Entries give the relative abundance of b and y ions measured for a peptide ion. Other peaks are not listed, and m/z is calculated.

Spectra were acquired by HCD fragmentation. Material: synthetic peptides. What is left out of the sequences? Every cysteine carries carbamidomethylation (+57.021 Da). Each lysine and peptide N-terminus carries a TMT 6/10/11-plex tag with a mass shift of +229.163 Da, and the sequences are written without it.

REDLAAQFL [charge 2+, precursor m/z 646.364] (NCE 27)
1160.626; 0.02 (b_8)
1013.558; 0.20 (b_7)
885.499; 0.12 (b_6)
814.462; 0.06 (b_5)
743.425; 0.03 (b_4)
662.387; 0.06 (y_6)
630.341; 0.20 (b_3)
580.817; 0.92 (b_8++)
515.314; 0.06 (b_2)
507.283; 1.00 (b_7++)
478.266; 0.01 (y_4)
443.253; 0.12 (b_6++)
407.735; 0.06 (b_5++)
407.229; 0.05 (y_3)
386.271; 0.02 (b_1)
372.216; 0.04 (b_4++)
279.170; 0.31 (y_2)
132.102; 0.05 (y_1)

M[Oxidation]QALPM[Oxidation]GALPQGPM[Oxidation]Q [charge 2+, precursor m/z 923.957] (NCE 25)
1456.749; 0.05 (b_12)
1399.728; 0.08 (b_11)
1174.616; 0.61 (b_9)
1158.528; 0.07 (y_11)
1061.532; 0.13 (b_8)
990.495; 0.01 (b_7)
933.474; 0.03 (b_6)
914.440; 0.02 (y_9)
786.381; 0.08 (y_7)
689.385; 0.34 (b_4)
673.297; 1.00 (y_6)
576.301; 0.04 (b_3)
505.264; 0.01 (b_2)
448.186; 0.29 (y_4)
391.165; 0.19 (y_3)
294.112; 0.03 (y_2)

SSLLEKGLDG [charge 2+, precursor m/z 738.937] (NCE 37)
1160.672; 0.16 (y_9)
1073.640; 0.10 (y_8)
960.556; 0.27 (y_7)
847.472; 0.21 (y_6)
759.445; 0.42 (b_5)
718.430; 0.29 (y_5)
701.421; 1.00 (b_9++)
643.908; 0.19 (b_8++)
630.402; 0.39 (b_4)
587.366; 0.21 (b_7++)
558.855; 0.21 (b_6++)
517.318; 0.33 (b_3)
404.234; 0.21 (b_2)
317.202; 0.17 (b_1)

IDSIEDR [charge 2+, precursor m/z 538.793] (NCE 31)
902.467; 0.86 (b_6)
787.440; 0.89 (b_5)
734.332; 0.23 (y_6)
658.397; 0.30 (b_4)
619.305; 0.53 (y_5)
545.313; 0.23 (b_3)
532.273; 0.02 (y_4)
458.281; 0.54 (b_2)
343.254; 0.16 (b_1)
290.146; 0.85 (y_2)
175.119; 1.00 (y_1)

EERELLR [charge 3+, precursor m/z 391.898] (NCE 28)
530.330; 0.11 (y_4)
500.287; 0.29 (b_6++)
488.255; 0.10 (b_2)
443.745; 0.18 (b_5++)
408.240; 1.00 (y_6++)
401.287; 0.16 (y_3)
387.203; 0.12 (b_4++)
359.213; 0.41 (b_1)
343.719; 0.23 (y_5++)
322.682; 0.13 (b_3++)
288.203; 0.15 (y_2)
201.147; 0.01 (y_3++)
175.119; 0.30 (y_1)

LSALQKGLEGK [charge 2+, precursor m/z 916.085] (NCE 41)
1488.915; 0.20 (y_10)
1455.894; 0.07 (b_10)
1401.883; 0.07 (y_9)
1398.872; 0.22 (b_9)
1330.846; 0.15 (y_8)
1269.829; 0.20 (b_8)
1217.762; 0.22 (y_7)
1156.745; 0.28 (b_7)
1099.724; 0.32 (b_6)
1089.703; 0.40 (y_6)
744.961; 0.13 (y_10++)
742.466; 0.63 (b_5)
732.445; 0.86 (y_5)
701.445; 0.08 (y_9++)
699.940; 0.09 (b_9++)
675.424; 0.19 (y_4)
665.927; 0.12 (y_8++)
635.418; 0.04 (b_8++)
614.407; 0.73 (b_4)
609.385; 0.07 (y_7++)
578.876; 0.12 (b_7++)
562.340; 0.31 (y_3)
550.366; 0.06 (b_6++)
545.355; 0.09 (y_6++)
501.323; 0.87 (b_3)
433.297; 0.87 (y_2)
430.286; 0.81 (b_2)
376.276; 1.00 (y_1)
343.254; 0.62 (b_1)